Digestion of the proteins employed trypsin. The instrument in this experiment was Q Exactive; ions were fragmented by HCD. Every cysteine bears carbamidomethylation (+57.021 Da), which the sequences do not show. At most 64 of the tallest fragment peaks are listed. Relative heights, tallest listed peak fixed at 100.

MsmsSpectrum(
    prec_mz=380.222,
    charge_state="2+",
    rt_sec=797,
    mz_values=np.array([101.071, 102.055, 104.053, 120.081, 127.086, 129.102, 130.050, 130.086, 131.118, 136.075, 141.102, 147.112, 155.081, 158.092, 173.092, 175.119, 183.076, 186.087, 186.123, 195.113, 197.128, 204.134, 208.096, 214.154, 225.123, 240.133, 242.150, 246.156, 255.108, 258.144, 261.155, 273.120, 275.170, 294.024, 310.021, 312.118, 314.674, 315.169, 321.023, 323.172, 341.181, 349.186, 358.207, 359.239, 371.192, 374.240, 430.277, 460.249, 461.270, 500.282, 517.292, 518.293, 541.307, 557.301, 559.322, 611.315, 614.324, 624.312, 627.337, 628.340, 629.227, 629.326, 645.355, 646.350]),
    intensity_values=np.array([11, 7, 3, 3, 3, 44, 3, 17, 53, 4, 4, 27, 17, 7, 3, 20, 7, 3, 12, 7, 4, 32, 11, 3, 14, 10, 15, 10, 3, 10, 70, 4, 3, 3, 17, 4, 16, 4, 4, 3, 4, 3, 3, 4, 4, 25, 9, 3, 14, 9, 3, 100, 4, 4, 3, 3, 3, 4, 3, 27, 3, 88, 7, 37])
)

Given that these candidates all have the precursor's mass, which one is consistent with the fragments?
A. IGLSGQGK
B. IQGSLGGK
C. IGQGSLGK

B

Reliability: secure
Fragment ions: 147.11 = y_1 +K | 204.13 = y_2 +G | 261.16 = y_3 +G | 374.24 = y_4 +L | 461.27 = y_5 +S | 518.29 = y_6 +G | 646.35 = y_7 +Q | 242.15 = b_2 +IQ | 129.10 = y_1-H2O | 130.09 = y_1-NH3 | 186.12 = y_2-H2O | 500.28 = y_6-H2O | 628.34 = y_7-H2O | 629.33 = y_7-NH3 | 314.67 = y_7-H2O²⁺ | 315.17 = y_7-NH3²⁺ | 225.12 = b_2-NH3 | 214.15 = a_2 | 158.09 = int(QG-CO) | 186.09 = int(QG) | 240.13 = int(GSL-H2O) | 255.11 = int(QGS-H2O) | 258.14 = int(GSL) | 273.12 = int(QGS) | 101.07 = Imm-Q